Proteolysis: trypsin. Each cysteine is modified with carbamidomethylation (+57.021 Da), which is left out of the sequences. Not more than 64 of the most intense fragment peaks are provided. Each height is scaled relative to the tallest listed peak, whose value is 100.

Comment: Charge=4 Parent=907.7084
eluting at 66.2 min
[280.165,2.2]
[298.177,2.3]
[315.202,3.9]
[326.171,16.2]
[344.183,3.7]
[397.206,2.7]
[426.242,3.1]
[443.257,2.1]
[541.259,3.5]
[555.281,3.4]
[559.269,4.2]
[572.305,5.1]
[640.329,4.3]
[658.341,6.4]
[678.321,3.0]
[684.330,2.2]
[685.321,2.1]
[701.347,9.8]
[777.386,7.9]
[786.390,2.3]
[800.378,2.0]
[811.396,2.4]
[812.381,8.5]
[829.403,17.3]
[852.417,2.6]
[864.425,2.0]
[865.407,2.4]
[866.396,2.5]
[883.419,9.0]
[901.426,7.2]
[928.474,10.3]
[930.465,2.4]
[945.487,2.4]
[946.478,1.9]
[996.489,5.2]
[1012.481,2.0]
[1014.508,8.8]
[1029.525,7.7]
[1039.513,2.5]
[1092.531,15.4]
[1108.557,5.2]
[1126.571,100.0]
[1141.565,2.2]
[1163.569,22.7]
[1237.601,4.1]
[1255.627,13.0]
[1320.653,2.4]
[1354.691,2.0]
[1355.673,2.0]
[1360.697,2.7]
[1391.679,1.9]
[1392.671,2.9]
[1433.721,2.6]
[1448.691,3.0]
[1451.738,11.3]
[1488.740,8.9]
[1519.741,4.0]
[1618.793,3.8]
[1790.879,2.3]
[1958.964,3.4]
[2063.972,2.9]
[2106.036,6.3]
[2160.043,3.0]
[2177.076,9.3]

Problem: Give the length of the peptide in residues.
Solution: Residues: 34.

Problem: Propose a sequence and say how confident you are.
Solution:
1) TLESQVQDIPDVSAHAVSVEAPVEPTVQEEQAPK, probability 99%

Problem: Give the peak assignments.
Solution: y10 at 1126.571, y7 at 829.403, b3-18 at 326.171, y11 at 1255.627, y13 at 1451.738, y8 at 928.474, y6 at 701.347, b21 at 2177.076, b8-18 at 883.419, b9 at 1014.508, y7-17 at 812.381, y9 at 1029.525, b8 at 901.426, b6 at 658.341, b20 at 2106.036, y21(2+) at 1108.557, b9-18 at 996.489, y5 at 572.305, b6-18 at 640.329, b5 at 559.269, y11-18 at 1237.601, b29-18(2+) at 1519.741, y3 at 315.202, b3 at 344.183, b5-18 at 541.259, y5-17 at 555.281, b19-18 at 1958.964, y4-17 at 426.242, b21-17 at 2160.043, int VEAP at 397.206, y13-18 at 1433.721, y7-18 at 811.396, b18-18(2+) at 930.465, b7 at 786.390, b17 at 1790.879, y3-17 at 298.177, y6-17 at 684.330, y4 at 443.257, y12 at 1354.691, y26-17(2+) at 1355.673, y9-17 at 1012.481, b27-17(2+) at 1391.679

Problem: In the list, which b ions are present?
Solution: b3, b5, b6, b7, b8, b9, b17, b20 and b21.

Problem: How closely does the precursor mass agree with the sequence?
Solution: The calculated m/z equals 907.7061; accordingly, the error equals +2.6 ppm.

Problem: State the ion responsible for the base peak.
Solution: m/z 1126.571 corresponds to y10, i.e. the last 10 residues (PTVQEEQAPK), charge 1+.